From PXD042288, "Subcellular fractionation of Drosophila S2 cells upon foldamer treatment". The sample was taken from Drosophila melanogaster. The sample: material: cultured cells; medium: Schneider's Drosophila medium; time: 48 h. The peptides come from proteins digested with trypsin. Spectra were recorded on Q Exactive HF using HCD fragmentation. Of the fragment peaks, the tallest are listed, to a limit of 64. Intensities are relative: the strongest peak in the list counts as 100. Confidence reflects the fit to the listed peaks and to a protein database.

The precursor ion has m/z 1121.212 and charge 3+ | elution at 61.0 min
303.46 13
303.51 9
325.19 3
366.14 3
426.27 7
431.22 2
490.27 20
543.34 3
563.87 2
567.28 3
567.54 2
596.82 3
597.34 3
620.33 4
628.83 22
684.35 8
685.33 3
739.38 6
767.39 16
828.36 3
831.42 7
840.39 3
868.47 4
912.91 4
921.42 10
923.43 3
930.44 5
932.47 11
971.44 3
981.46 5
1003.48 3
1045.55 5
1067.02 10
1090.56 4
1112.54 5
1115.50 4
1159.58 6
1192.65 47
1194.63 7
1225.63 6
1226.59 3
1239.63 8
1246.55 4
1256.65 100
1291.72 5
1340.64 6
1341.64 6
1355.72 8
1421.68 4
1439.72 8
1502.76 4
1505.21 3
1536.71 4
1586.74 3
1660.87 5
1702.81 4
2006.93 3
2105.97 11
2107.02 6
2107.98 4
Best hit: LLDNGADYLHLDVM[Oxidation]DGTFVPNLTFGHPM[Oxidation]VK [0.99]
Molecular formula: C151H229N37O46S2; Calculated monoisotopic mass: 3360.6159 Da; Intensity explained: 70%; From protein: Ribulose-phosphate 3-epimerase (Rpe, Q95RV5); Protein's organism: Drosophila melanogaster; Order taken from the database: L1-H10, G16-T17, G25-H26, P27-K30
Fragment assignments: 490.27 y(4) | 684.35 y(6) | 831.42 y(7) | 932.47 y(8) | 1045.55 y(9) | 1159.58 y(10) | 1256.65 y(11) | 628.83 y(11)++ | 1355.72 y(12) | 1502.76 y(13) | 1660.87 y(15) | 1112.54 b(10) | 1225.63 b(11) | 1340.64 b(12) | 1439.72 b(13) | 1586.74 b(14) | 930.44 b(17)++ | 2006.93 b(18) | 2105.97 b(19) | 426.27 y(4)-CH4SO | 868.47 y(8)-CH4SO | 1192.65 y(11)-CH4SO | 1239.63 y(11)-NH3 | 596.82 y(11)-CH4SO++ | 1291.72 y(12)-CH4SO | 567.28 b(6)-NH3 | 1421.68 b(13)-H2O | 921.42 b(17)-H2O++ | 325.19 int. PNL | 1341.64 b(12) isotope